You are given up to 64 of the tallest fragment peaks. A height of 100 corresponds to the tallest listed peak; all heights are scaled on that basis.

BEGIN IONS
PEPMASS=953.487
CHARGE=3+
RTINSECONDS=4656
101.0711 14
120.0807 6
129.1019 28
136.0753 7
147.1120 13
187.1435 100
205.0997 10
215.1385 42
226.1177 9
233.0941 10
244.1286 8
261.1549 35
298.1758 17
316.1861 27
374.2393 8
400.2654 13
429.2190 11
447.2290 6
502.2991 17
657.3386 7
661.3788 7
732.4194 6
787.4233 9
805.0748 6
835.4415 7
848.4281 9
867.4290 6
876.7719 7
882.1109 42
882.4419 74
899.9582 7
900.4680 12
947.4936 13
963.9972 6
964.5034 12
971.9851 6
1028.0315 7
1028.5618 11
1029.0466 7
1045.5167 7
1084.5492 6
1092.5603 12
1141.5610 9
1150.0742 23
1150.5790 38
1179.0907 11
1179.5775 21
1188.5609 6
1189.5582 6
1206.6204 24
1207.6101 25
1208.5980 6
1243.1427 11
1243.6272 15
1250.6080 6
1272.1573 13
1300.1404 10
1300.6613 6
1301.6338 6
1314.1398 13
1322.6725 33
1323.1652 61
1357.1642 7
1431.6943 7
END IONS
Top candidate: TITMLDEQKEQLNRIEEGLDQINK (high)
PTMs: none | Molecular formula: C120H204N34O44S | Calculated monoisotopic mass: 2857.4491 Da | Explained intensity: 79% | Bond coverage: 16 of 23 | Neutral mass: 2857.439 Da
Matched peaks:
- a2, 187.1435
- y22 3+ 13C, 882.4419
- y22 2+ 13C, 1323.1652
- b2, 215.1385
- y22 3+, 882.1109
- y19 2+ 13C, 1150.5790
- y2, 261.1549
- y22 2+, 1322.6725
- y1-H2O, 129.1019
- b3, 316.1861
- y20 2+, 1206.6204
- y19 2+, 1150.0742
- b3-H2O, 298.1758
- y4, 502.2991
- Imm-Q, 101.0711
- y1, 147.1120
- y22-NH3 2+, 1314.1398
- y21 2+, 1272.1573
- precursor-H2O 3+, 947.4936
- y18 2+, 1092.5603
- y16 2+ 13C, 964.5034
- y15 2+ 13C, 900.4680
- b20 2+, 1179.0907
- b4-H2O, 429.2190
- int TM-CO, 205.0997
- int TM, 233.0941
- y7, 787.4233
- y10-NH3, 1141.5610
- y21 3+, 848.4281
- y2-NH3, 244.1286
- y3, 374.2393
- y15 2+, 899.9582
- b6-H2O, 657.3386
- y14 2+, 835.4415
- y17 2+, 1028.0315
- y9, 1045.5167
- b10, 1189.5582
- y16 2+, 963.9972
- b4, 447.2290
- b16 2+, 971.9851

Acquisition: Organism of origin: Homo sapiens. The proteins were cleaved with trypsin. Which fragmentation method? HCD.